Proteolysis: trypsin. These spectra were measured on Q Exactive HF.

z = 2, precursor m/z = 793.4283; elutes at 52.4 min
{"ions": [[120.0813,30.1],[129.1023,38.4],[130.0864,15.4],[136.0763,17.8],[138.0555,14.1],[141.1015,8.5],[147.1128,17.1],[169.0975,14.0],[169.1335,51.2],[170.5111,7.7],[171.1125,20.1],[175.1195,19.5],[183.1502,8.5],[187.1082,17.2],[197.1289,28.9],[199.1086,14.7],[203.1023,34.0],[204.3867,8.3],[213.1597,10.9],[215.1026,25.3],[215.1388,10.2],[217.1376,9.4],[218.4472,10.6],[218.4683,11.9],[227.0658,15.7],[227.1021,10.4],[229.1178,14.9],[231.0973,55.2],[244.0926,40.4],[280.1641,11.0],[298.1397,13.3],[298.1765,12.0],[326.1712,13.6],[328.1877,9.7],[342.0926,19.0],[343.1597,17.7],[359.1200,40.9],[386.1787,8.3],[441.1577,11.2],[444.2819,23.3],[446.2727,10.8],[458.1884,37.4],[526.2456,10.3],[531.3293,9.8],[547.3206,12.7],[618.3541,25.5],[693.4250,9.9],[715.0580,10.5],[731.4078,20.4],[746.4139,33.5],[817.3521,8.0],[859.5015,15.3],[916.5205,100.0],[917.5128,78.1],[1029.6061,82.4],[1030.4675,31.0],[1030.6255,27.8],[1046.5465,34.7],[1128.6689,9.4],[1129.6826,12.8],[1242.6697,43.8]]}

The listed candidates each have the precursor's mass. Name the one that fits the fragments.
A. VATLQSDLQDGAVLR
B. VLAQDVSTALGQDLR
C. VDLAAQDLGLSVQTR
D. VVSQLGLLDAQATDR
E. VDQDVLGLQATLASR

E, which is VDQDVLGLQATLASR.

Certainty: high
Annotation:
y1	175.1195
a2	187.1082
b2	215.1026
int(DVL)	328.1877
b3	343.1597
int(DQD)	359.1200
b4-NH3	441.1577
y4	446.2727
b4	458.1884
y5	547.3206
y6	618.3541
y7	746.4139
y8	859.5015
y9	916.5205
y10	1029.6061
y11	1128.6689